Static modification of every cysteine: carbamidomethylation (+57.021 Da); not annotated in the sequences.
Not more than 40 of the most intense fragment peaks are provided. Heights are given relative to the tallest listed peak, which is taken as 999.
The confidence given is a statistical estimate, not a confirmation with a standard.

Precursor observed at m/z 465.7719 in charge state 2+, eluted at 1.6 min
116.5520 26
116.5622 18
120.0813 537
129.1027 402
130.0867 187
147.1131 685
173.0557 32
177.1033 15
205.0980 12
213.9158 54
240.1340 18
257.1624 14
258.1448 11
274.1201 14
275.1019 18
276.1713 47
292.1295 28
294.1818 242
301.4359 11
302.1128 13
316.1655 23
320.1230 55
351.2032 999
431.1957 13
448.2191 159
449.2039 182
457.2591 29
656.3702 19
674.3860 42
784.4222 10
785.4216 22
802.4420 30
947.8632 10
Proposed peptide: KQLEREK (55%)
Peak assignments: 147.11: y1; 129.10: y1-H2O; 130.09: y1-NH3; 674.39: y5; 802.44: y6; 457.26: p-NH3 2+; 785.42: y6-NH3; 656.37: y5-H2O; 240.13: b2-NH3; 257.16: b2; 258.14: y2-H2O; 784.42: b6

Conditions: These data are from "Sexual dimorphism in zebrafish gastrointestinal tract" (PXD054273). Species of origin: Danio rerio. Sample details: material: gastrointestinal tract. Proteins were cut into peptides with trypsin. Instrument: Q Exactive HF; fragmentation: HCD.